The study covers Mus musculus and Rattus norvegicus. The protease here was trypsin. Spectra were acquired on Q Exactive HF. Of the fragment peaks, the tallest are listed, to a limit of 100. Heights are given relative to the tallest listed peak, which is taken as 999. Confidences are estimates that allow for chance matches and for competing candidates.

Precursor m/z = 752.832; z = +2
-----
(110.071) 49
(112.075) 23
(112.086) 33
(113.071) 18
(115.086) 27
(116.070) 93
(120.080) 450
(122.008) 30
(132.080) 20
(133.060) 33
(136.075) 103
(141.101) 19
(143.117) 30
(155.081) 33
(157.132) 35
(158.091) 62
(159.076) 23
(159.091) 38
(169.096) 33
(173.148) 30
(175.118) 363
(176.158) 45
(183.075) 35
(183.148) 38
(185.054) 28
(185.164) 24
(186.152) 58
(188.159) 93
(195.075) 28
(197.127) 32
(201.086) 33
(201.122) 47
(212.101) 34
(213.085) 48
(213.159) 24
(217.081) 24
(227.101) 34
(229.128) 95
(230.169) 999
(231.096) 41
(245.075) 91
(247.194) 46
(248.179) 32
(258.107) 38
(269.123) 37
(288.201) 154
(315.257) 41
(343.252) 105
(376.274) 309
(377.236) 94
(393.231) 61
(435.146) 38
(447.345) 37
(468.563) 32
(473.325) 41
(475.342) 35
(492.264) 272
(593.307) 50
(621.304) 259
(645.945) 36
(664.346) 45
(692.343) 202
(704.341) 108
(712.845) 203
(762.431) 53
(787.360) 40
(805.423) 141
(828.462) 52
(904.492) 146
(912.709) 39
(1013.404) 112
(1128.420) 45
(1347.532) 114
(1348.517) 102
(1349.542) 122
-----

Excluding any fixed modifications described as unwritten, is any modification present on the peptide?
Yes, the peptide bears a TMT 6/10/11-plex tag on the N-terminus, methylthio (MMTS) blocking on C7 and methylthio (MMTS) blocking on C8.

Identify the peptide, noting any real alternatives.
#1 [TMT6plex]-FDEAIVC[Methylthio]C[Methylthio]QR (0.99)

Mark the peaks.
{"175.12": "y1", "1013.40": "y8", "1128.42": "y9", "377.24": "b1", "492.26": "b2", "621.30": "b3", "692.34": "b4", "805.42": "b5", "904.49": "b6", "158.09": "y1-NH3", "435.15": "y3-NH3", "593.31": "a3", "664.35": "a4", "112.09": "imm R-NH3", "120.08": "imm F", "230.17": "cleaved tag"}